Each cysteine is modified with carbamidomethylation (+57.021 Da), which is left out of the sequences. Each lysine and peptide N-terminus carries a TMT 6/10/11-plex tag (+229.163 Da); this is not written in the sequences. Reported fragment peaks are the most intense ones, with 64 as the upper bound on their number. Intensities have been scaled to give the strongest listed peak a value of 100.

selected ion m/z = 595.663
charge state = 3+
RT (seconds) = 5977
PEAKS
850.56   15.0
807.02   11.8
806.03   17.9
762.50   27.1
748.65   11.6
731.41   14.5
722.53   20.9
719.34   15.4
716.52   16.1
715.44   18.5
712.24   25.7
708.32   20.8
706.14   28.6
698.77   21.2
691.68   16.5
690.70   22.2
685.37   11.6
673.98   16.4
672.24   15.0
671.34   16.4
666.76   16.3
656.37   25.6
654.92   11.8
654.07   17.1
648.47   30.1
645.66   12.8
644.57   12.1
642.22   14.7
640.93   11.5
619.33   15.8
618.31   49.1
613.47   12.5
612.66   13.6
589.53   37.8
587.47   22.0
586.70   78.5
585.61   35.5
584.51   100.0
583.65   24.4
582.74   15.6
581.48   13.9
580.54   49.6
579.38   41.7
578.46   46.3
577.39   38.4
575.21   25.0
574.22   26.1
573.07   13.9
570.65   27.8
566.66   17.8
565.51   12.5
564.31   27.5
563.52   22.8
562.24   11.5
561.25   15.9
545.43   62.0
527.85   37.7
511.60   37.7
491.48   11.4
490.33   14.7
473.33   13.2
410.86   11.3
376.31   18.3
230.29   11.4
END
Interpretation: HALSVTSELGADISR [0.99]
PTMs: only the fixed ones
Monoisotopic mass: 1783.9631 Da
Backbone bonds with an ion: 8 of 14
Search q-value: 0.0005
Protein match: Probable phospholipid-transporting ATPase IM (ATP8B4, Q8TF62)
Ion assignments: 584.51 [b9(2+)], 618.31 [y6], 527.85 [b8(2+)], 648.47 [b11(2+)], 706.14 [b12(2+)], 762.50 [b13(2+)], 574.22 [y11(2+)], 806.03 [b14(2+)], 561.25 [y5], 619.33 [y6 13C], 490.33 [y4], 731.41 [y7]

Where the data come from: In terms of species, the sample is from Homo sapiens. Conditions of this sample: strain: OCI-AML3; material: cells. Proteolysis was carried out with trypsin. The technique used to fragment the peptides was CID. The fragment scans are low resolution (about ±0.5 m/z).